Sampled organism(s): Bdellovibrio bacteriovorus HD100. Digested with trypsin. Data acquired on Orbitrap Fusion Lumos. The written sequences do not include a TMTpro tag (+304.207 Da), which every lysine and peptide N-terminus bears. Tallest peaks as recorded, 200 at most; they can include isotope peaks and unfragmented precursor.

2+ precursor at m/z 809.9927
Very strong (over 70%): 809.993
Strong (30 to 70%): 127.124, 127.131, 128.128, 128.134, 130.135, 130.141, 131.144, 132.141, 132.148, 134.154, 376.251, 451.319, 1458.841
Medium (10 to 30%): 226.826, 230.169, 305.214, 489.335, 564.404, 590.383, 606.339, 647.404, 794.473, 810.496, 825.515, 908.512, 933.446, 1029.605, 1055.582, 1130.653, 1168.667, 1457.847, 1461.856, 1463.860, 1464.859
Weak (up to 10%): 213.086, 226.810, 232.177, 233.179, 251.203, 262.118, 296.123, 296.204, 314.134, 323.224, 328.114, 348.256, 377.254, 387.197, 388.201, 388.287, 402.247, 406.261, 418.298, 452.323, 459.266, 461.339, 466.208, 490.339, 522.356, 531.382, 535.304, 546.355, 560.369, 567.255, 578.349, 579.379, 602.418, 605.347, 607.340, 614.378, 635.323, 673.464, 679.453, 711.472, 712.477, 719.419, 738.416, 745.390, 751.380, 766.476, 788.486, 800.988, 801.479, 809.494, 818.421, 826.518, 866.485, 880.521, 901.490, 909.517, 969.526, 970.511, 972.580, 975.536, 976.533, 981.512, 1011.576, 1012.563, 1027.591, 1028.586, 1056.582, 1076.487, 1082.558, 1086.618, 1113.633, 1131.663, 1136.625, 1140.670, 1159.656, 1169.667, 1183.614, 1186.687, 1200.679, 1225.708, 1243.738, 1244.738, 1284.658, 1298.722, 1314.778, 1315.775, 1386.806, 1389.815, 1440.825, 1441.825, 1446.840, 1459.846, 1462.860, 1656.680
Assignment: AITGFNFIK 99%
Elemental formula: C65[13C]14H125N13[15N]4O18
Precursor error: -1.9 ppm
Intensity explained: 73%
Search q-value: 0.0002
Protein: Phosphoenolpyruvate synthase (ppsA, Q6MIK2)
Location: 442-450
Species: Bdellovibrio bacteriovorus
Fragment matches: parent^2+ at 809.99, reporter ion at 130.14, reporter ion at 127.13, reporter ion at 128.13, reporter ion at 132.14, reporter ion at 130.14, reporter ion at 132.15, reporter ion at 127.12, reporter ion at 134.15, y1 at 451.32, b1 at 376.25, reporter ion at 128.13, reporter ion at 131.14, b2 at 489.34, parent^2+ isotope at 810.50, b7 at 1055.58, b6 at 908.51, y7 at 1130.65, b8 at 1168.67, cleaved tag at 305.21, y2 at 564.40, y4 at 825.52, b3 at 590.38, b5 at 794.47, y6 at 1029.61, b4 at 647.40, y3 at 711.47, a1 at 348.26, y8 at 1243.74, a7 at 1027.59, a5 at 766.48, parent-NH3^2+ at 801.48, a2 at 461.34, y5 at 972.58, y1 isotope at 452.32, b7 isotope at 1056.58, b8 isotope at 1169.67, a6 at 880.52, b6 isotope at 909.52, parent-H2O^2+ at 800.99, b1 isotope at 377.25, y7 isotope at 1131.66, a8 at 1140.67, a7 isotope at 1028.59, b2 isotope at 490.34, y3 isotope at 712.48, y4 isotope at 826.52, y8 isotope at 1244.74, y7-NH3 at 1113.63, int GFNF at 466.21, int FN at 262.12
Probable co-eluting peptide: TEAPDDPDTTTDFLFGGGLR, charge 3, m/z 810.40; its peaks: y4 at 402.25, y5 at 459.27, b2 at 535.30, b3 at 606.34, y7 at 719.42, b5 at 818.42, y8 at 866.49, b6 at 933.45, y9 at 981.51, y10 at 1082.56, y11 at 1183.61, y12 at 1284.66